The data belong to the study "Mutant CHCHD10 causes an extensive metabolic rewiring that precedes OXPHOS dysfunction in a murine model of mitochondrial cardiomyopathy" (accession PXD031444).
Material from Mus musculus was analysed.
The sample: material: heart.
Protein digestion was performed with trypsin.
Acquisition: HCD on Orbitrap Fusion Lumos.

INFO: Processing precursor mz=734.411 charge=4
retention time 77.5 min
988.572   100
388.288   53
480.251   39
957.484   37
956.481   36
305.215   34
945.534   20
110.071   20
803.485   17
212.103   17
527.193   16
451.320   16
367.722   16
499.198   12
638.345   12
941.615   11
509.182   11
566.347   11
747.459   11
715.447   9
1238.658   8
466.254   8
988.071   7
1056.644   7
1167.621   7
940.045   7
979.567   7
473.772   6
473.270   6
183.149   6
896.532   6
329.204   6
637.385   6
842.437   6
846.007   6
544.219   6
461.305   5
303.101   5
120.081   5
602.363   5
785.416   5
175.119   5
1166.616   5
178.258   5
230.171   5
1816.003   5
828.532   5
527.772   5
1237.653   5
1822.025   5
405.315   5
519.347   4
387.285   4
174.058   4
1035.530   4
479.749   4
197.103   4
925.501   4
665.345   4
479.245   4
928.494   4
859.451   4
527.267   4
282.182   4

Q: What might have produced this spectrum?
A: [Acetyl]-MESHK[TMTpro]PSTSK[TMTpro]DDLILNIISR, confident

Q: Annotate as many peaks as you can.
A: {"immonium H": 110.071, "b1": 174.058, "y1": 175.119, "b2": 303.101, "tag ion": 305.215, "b5 2+": 480.251, "a4": 499.198, "b4-H2O": 509.182, "b4": 527.193, "y5": 602.363, "b12 3+": 665.345, "y6": 715.447, "y16 3+": 803.485, "y7": 828.532, "y12 2+": 846.007, "y13 2+": 896.532, "y14 2+": 940.045, "y8": 941.615, "y15-H2O 2+": 979.567, "y15 2+": 988.572, "y9": 1056.644}

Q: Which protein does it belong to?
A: Transmembrane protein 126A (Tmem126a, Q9D8Y1), residues 1 to 20.

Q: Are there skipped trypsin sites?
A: 1 (after K10).

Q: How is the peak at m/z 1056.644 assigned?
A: m/z 1056.644 is labelled y9, which refers to the last 9 residues (DLILNIISR), charge 1+.